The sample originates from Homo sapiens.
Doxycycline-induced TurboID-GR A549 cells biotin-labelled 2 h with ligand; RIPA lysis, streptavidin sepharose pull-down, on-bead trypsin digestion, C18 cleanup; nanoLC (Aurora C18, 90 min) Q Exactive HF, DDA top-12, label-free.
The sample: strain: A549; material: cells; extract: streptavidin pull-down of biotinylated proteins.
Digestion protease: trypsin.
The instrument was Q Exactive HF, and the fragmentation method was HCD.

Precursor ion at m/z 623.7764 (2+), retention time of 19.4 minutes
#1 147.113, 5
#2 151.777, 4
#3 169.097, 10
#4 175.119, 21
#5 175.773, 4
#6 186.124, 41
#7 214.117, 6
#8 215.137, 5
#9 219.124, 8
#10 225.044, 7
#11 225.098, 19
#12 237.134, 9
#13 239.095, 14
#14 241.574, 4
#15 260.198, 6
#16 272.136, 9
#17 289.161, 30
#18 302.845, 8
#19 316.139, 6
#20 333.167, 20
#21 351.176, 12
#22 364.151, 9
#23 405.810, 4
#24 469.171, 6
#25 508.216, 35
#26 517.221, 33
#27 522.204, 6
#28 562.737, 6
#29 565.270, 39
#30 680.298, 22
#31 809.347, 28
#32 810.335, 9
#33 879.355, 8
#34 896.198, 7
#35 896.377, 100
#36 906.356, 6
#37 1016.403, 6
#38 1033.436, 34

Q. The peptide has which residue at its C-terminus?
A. Arginine (R)

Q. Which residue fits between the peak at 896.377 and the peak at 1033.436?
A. The gap comes to 137.059. The residue that fits is histidine (H), residue mass 137.059.

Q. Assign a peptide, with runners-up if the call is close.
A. NVHSEDFENR (almost certain, 99%)

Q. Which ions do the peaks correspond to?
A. 175.119 y1, 289.161 y2, 565.270 y4, 680.298 y5, 809.347 y6, 896.377 y7, 1033.436 y8, 517.221 y8^2, 214.117 b2, 351.176 b3, 272.136 y2-17, 879.355 y7-17, 1016.403 y8-17, 508.216 y8-18^2, 333.167 b3-18, 186.124 a2, 225.098 internal-HS, 237.134 internal-VH, 469.171 internal-HSED

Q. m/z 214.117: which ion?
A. That peak, m/z 214.117, is b2: the first 2 residues (NV), charge 1+.

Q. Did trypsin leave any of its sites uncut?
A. None present.

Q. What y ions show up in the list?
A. y1, y2, y4, y5, y6, y7 and y8.